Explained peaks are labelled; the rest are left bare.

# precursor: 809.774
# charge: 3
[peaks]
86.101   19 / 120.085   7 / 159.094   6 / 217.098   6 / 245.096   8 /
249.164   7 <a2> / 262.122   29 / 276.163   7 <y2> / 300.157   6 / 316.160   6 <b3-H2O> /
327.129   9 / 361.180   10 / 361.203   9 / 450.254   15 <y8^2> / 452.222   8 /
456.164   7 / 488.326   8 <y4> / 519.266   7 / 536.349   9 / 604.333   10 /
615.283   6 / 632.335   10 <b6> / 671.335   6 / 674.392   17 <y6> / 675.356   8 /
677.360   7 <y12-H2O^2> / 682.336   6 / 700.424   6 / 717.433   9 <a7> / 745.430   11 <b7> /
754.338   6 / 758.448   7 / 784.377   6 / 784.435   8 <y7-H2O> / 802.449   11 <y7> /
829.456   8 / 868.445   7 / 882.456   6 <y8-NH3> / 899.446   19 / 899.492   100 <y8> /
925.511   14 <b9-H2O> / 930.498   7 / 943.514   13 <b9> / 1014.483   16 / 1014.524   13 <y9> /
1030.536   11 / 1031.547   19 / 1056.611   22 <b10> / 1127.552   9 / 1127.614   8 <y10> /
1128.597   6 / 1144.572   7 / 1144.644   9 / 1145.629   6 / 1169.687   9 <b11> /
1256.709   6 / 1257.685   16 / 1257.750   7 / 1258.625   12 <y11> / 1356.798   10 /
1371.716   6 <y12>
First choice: LYGIQGIPTLIMLDPQGEVITR 99%
Matched intensity: 47%; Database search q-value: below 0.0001; Species: Homo sapiens; Precursor neutral mass: 2426.300 Da; Order not fixed by the main ion series: L1-G6, P8-T9, G17-E18, V19-I20, T21-R22

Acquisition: The sample was obtained from Homo sapiens. Sample conditions: strain: 201B7 induced pluripotent stem cell line (passage 32); material: cell lysate tryptic digest. The peptides come from proteins digested with trypsin. MS/MS acquired on TripleTOF 5600.